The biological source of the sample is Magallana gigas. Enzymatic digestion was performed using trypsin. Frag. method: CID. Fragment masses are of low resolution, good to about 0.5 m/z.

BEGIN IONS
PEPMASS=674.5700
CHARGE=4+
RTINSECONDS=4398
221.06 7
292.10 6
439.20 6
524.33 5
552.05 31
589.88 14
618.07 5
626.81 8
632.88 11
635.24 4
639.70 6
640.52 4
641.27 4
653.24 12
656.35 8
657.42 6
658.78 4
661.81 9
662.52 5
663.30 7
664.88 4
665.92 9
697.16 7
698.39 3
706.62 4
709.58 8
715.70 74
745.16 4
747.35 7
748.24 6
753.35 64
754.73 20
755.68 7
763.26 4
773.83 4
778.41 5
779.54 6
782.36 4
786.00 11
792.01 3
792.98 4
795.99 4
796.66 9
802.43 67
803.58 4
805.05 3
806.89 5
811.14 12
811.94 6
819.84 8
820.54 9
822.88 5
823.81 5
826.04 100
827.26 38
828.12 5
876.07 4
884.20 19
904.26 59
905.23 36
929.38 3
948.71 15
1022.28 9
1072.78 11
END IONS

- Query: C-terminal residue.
  K (lysine).

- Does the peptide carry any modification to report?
  None to report.

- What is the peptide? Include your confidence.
  GYAFITFENPYDAEDAIKEMDKK (near certain, 99%)

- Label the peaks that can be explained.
  b2 at 221.06; b3 at 292.10; b4 at 439.20; y14^3 or b5 at 552.05; y15^3 at 589.88; y16^3 at 632.88; b6-18 at 635.24; b6 at 653.24; y18^3 at 715.70; y19^3 at 753.35; b7-18 at 782.36; y20^3 at 802.43; y21^3 at 826.04; y15^2 at 884.20; b8 at 929.38; y16^2 at 948.71; y17^2 at 1022.28; y18^2 at 1072.78